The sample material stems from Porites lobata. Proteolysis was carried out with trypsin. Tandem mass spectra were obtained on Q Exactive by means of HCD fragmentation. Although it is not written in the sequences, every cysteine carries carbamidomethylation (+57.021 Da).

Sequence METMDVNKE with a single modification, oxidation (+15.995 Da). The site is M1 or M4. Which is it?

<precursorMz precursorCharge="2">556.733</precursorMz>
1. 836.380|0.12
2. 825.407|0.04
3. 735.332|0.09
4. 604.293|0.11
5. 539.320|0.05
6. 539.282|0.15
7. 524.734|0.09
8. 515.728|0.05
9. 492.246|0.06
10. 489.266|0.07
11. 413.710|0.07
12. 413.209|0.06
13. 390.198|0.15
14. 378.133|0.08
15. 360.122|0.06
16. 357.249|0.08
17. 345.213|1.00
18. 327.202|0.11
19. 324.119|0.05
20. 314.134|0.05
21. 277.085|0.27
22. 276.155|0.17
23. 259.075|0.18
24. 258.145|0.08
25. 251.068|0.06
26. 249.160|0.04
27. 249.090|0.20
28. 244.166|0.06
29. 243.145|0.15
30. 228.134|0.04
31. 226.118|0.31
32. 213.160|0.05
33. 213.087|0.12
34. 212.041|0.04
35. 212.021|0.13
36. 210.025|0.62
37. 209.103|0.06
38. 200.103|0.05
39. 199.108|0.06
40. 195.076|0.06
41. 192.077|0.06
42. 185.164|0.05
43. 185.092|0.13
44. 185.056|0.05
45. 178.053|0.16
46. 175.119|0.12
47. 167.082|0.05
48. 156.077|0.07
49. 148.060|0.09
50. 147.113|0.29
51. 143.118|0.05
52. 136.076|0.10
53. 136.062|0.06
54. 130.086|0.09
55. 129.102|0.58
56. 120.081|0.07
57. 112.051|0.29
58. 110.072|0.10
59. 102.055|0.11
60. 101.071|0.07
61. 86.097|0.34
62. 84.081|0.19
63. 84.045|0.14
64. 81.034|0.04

The answer is M1, corresponding to M(ox)ETMDVNKE. M1 fits b2 at 277.085, y6 at 735.332 and y7 at 836.380; the alternative, M4, fails to.

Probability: 99%
Peak annotations:
84.045 E-H2O immonium
84.081 K-NH3 immonium
102.055 E immonium
148.060 y1
213.087 b2-CH4SO
249.090 a2
258.145 y2-H2O
259.075 b2-H2O
276.155 y2
277.085 b2
314.134 b3-CH4SO
360.122 b3-H2O
378.133 b3
390.198 y3
489.266 y4
524.734 parent-CH4SO++
604.293 y5
735.332 y6
836.380 y7